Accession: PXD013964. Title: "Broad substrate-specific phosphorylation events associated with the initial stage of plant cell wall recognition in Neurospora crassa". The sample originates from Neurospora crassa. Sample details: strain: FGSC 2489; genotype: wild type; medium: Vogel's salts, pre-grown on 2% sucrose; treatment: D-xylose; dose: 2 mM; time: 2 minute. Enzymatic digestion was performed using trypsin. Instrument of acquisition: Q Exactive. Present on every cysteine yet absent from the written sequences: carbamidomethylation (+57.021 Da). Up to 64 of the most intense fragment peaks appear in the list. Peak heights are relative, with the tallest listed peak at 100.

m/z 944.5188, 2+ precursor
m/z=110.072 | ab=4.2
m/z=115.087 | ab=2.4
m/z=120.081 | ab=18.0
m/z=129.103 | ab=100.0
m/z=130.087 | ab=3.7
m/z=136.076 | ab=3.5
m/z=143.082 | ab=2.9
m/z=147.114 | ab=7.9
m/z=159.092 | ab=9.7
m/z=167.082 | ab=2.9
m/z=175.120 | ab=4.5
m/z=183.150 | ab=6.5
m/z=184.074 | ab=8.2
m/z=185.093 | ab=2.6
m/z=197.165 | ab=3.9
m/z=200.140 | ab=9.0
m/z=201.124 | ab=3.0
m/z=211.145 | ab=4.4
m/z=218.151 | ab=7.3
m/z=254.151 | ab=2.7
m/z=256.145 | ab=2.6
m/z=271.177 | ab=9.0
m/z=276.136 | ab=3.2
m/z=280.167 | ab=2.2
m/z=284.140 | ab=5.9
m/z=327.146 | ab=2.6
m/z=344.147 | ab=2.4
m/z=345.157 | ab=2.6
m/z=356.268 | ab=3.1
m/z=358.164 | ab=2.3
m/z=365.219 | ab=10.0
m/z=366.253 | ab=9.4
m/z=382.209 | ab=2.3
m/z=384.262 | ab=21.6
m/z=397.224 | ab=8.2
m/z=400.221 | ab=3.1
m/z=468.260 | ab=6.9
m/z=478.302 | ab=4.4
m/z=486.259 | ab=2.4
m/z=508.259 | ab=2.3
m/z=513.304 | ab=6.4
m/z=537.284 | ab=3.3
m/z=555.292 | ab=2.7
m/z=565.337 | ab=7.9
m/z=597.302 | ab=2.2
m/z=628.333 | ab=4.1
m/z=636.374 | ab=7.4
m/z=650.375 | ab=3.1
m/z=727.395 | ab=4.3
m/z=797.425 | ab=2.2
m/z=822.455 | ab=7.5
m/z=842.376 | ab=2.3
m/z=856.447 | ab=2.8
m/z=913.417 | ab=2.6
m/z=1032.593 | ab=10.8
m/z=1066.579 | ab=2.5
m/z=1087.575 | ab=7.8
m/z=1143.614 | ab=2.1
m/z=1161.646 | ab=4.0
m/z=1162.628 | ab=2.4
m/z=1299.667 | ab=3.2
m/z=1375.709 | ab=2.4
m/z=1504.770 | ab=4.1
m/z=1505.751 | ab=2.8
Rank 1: AAKIEDVEPIWASLFAK
Reliability: 99%
Modifications: none
Elemental formula: C89H138N20O25
Calculated monoisotopic mass: 1887.0142 Da
Matched intensity: 79%
Organism: Neurospora crassa
Observed mass: 1887.023 Da
Order not shown by the fragments: P9-I10
Fragment annotation:
115.087,a2
120.081,F immonium
129.103,y1-H2O
130.087,y1-NH3
143.082,b2
147.114,y1
159.092,W immonium
183.150,int PI-CO
200.140,y2-H2O
201.124,y2-NH3
211.145,int PI
218.151,y2
254.151,b3-NH3
271.177,b3
327.146,int WAS-H2O
344.147,int EDV
345.157,int WAS
356.268,a4
358.164,int IED
365.219,y3
366.253,b4-H2O
384.262,b4
397.224,int PIW
468.260,int PIWA
478.302,y4
486.259,int KIED
513.304,b5
555.292,int PIWAS
565.337,y5
628.333,b6
636.374,y6
727.395,b7
822.455,y7
856.447,b8
1032.593,y9
1066.579,b10
1143.614,y10-H2O
1161.646,y10
1504.770,y13